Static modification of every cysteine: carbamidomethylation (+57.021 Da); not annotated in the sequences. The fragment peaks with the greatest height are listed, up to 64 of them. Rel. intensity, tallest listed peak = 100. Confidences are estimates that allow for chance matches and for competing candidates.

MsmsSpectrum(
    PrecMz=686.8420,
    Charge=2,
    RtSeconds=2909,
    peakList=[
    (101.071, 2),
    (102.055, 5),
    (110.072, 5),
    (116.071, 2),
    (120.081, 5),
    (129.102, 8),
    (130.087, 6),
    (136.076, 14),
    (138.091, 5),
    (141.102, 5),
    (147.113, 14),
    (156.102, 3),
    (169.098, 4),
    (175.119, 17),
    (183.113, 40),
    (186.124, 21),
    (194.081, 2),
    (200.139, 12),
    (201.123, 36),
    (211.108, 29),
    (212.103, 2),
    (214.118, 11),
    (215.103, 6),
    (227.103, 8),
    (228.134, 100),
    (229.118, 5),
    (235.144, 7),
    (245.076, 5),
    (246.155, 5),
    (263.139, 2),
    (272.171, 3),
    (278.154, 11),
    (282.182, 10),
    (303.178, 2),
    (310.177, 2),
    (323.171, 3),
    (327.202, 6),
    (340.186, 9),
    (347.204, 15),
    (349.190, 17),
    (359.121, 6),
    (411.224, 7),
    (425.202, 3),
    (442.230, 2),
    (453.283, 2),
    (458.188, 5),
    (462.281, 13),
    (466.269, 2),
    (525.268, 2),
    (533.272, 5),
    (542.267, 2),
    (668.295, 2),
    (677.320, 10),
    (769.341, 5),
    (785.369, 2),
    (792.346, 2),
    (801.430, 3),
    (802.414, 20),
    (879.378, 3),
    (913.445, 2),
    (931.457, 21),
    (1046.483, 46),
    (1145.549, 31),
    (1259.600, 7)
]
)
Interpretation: LNVDENPELAMK
Confidence in the match: 0.99
Alternative assignments: nothing close
Calculated monoisotopic mass: 1371.6704 Da; Error: -0.7 ppm; Bonds covered: 8 of 11; Protein match: Thioredoxin (trxA, A0ACD4B5X6); Order not fixed by the main ion series: N6-L9
Assignments:
147.113 → y1
278.154 → y2
349.190 → y3
802.414 → y7
931.457 → y8
1046.483 → y9
1145.549 → y10
1259.600 → y11
228.134 → b2
327.202 → b3
442.230 → b4
129.102 → y1-18
130.087 → y1-17
913.445 → y8-18
211.108 → b2-17
310.177 → b3-17
425.202 → b4-17
668.295 → b6-17
200.139 → a2
186.124 → internal NV-28
212.103 → internal NP
214.118 → internal NV
215.103 → internal VD
227.103 → internal PE
245.076 → internal DE
340.186 → internal PEL
359.121 → internal DEN
411.224 → internal PELA
458.188 → internal NVDE
542.267 → internal PELAM
102.055 → immonium E

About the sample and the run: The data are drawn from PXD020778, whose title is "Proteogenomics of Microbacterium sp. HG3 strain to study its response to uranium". Origin (species): Microbacterium sp. Recorded for this sample: strain: HG3. Proteolysis was carried out with trypsin. Measured on Q Exactive HF.